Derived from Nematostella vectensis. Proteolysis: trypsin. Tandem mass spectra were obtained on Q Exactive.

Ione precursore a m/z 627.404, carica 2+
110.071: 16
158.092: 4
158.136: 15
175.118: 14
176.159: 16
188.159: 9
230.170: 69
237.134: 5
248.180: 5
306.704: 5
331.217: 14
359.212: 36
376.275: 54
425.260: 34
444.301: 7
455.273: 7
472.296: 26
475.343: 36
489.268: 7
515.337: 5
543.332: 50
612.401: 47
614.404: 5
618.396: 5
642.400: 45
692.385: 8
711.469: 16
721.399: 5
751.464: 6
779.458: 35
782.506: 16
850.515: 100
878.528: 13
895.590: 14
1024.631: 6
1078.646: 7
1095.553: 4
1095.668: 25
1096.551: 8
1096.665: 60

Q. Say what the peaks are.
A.
  376.275 y1+
  475.343 y2+
  612.401 y3+
  711.469 y4+
  782.506 y5+
  895.590 y6+
  359.212 b1+
  472.296 b2+
  543.332 b3+
  642.400 b4+
  779.458 b5+
  878.528 b6+
  331.217 a1+
  444.301 a2+
  515.337 a3+
  614.404 a4+
  751.464 a5+
  618.396 p-H2O++
  237.134 internal VH
  110.071 imm. H
  230.170 tag ion

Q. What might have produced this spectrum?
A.
* (+229.16)-ELAVHVK(+229.16) [0.99]

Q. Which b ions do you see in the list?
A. b1, b2, b3, b4, b5 and b6.

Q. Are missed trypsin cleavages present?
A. No site was missed.

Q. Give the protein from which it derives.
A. T-complex protein 1 subunit eta (NEMVEDRAFT_v1g238513, A7RIF0), residues 137 to 143 (other genes whose proteins hold it: 1).